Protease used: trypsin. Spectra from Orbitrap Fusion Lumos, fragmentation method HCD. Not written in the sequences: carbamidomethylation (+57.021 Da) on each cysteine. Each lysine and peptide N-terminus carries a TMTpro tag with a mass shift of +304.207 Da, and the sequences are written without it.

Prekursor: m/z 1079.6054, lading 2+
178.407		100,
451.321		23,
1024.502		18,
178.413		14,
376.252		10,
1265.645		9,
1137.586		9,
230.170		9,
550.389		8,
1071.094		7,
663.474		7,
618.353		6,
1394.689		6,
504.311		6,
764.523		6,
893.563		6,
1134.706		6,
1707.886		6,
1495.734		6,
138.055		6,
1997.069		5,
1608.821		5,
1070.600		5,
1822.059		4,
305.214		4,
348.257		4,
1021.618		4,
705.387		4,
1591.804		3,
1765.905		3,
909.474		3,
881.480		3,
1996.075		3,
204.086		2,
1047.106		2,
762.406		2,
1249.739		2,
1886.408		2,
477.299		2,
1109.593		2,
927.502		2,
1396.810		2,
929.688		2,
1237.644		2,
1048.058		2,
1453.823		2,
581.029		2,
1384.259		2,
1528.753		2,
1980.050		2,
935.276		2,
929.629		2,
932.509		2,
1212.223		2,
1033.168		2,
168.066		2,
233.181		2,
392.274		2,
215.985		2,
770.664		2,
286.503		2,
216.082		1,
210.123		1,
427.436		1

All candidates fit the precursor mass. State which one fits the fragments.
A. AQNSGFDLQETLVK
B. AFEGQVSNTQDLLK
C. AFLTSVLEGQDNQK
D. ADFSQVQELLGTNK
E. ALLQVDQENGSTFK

Candidate A.

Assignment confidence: 99%
Ion assignments: y1 = 451.321 | y2 = 550.389 | y3 = 663.474 | y4 = 764.523 | y5 = 893.563 | y6 = 1021.618 | y7 = 1134.706 | y8 = 1249.739 | y9 = 1396.810 | y10 = 1453.823 | b1 = 376.252 | b2 = 504.311 | b3 = 618.353 | b4 = 705.387 | b5 = 762.406 | b6 = 909.474 | b7 = 1024.502 | b8 = 1137.586 | b9 = 1265.645 | b10 = 1394.689 | b11 = 1495.734 | b12 = 1608.821 | b13 = 1707.886 | b12-NH3 = 1591.804 | a1 = 348.257 | a6 = 881.480 | a8 = 1109.593 | a9 = 1237.644 | prec-H2O++ = 1070.600 | prec-NH3++ = 1071.094 | tag ion = 305.214